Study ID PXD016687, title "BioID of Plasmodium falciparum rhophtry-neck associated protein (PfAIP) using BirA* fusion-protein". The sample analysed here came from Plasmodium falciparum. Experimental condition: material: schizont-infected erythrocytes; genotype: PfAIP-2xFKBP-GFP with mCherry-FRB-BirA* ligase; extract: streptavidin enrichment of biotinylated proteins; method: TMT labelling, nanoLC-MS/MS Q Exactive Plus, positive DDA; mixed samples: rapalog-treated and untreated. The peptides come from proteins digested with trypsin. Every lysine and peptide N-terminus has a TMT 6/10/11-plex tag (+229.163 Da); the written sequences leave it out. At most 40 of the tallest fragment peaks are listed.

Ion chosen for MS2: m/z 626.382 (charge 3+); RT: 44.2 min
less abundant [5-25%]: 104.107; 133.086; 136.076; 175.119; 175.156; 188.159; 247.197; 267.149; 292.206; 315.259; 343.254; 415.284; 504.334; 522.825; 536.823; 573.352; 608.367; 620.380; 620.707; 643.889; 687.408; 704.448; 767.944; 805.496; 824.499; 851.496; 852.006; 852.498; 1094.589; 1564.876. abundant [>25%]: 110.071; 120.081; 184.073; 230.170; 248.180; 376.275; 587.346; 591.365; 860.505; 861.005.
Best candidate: IKENETLSQK
Certainty: confident, 99%
Calculated monoisotopic mass: 1876.1238 Da; Explained intensity: 41%; Bonds covered: 7 of 9; Protein match: Structural maintenance of chromosomes protein 3 homolog (PFD0685c, Q8I1U7); Position in protein: 422-431; Species: Plasmodium falciparum; Precursor neutral mass: 1876.124 Da; Termini: one end was not made by the enzyme; Order taken from the database: K2-E3, N4-E5
What each peak is:
mz,ion
230.170,whole tag
315.259,a1
343.254,b1
376.275,y1
415.284,b3(2+)
504.334,y2
536.823,b5(2+)
573.352,y3-18
587.346,b6(2+)
591.365,y3
620.380,precursor-18(3+)
620.707,precursor-17(3+)
643.889,b7(2+)
687.408,b8(2+)
704.448,y4
767.944,y9(2+)
805.496,y5